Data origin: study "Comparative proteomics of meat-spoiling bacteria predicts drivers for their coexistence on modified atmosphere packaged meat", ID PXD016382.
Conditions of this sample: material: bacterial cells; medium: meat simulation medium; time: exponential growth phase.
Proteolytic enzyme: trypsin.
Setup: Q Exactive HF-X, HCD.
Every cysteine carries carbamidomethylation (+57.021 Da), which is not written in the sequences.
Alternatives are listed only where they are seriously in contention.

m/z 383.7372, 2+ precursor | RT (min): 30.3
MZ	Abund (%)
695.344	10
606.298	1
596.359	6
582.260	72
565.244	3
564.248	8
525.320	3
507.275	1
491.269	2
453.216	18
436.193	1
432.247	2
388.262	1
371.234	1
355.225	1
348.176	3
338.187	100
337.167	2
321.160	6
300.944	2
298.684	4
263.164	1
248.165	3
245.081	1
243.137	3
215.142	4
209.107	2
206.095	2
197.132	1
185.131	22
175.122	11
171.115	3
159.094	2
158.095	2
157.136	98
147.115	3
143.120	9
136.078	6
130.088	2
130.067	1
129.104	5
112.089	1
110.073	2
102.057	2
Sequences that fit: {"GLAHQIK": "90%"}
Mods: none | Elemental formula: C34H59N11O9 | Precursor error: +13.2 ppm | Protein: ATP synthase subunit delta (atpH, A0A1D2JXZ1)
Matched peaks: 143.120: a2, 596.359: y5, 129.104: y1-18, 298.684: y5^2, 171.115: b2, 147.115: y1, 525.320: y4, 130.088: y1-17, 110.073: immonium H, 371.234: y3-17, 263.164: y4^2, 507.275: b5, 388.262: y3, 355.225: y6^2